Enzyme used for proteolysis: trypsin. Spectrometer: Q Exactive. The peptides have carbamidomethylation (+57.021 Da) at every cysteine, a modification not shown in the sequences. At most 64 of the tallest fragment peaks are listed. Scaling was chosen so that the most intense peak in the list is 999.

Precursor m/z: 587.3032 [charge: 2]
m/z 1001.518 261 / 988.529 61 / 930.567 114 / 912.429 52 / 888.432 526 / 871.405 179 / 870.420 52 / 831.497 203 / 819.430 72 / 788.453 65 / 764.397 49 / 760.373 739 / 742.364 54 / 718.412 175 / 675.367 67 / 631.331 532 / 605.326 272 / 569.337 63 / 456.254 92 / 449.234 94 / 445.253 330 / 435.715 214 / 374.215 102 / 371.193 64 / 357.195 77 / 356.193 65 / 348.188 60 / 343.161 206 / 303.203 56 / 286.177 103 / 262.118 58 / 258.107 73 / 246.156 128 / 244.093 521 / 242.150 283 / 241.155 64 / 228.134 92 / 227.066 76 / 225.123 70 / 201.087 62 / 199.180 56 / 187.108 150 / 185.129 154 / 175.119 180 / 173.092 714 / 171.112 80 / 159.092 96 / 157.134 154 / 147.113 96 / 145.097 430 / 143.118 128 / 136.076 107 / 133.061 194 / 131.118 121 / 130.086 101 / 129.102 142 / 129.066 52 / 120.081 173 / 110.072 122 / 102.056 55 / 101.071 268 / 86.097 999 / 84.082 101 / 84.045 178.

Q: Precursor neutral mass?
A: Evaluating 2 × (m/z − 1.00728) gives 1172.592 Da.

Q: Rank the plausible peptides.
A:
* TALQEWAQAR, 99%

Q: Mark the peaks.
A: y1 +R 175.119 | y2 +A 246.156 | y3 +Q 374.215 | y4 +A 445.253 | y5 +W 631.331 | y6 +E 760.373 | y7 +Q 888.432 | y8 +L 1001.518 | b2 +TA 173.092 | b3 +L 286.177 | y6-H2O 742.364 | y7-H2O 870.420 | y7-NH3 871.405 | y7-H2O++ 435.715 | a2 145.097 | internal AL-CO 157.134 | internal AL 185.129 | internal LQ 242.150 | internal QE 258.107 | internal LQE 371.193 | imm(E-H2O) 84.045 | imm(L/I) 86.097 | imm(Q) 101.071 | imm(E) 102.056 | imm(W) 159.092

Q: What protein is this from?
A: Ribonuclease 3 (rnc, A0A9W6GWA7, Methylocystis echinoides), residues 161 to 170 (other genes whose proteins hold it: 1).

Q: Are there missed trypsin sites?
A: There are none.

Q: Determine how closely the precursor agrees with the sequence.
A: Expected m/z 587.3042; deviation -1.7 ppm.

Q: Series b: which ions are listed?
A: b2 and b3.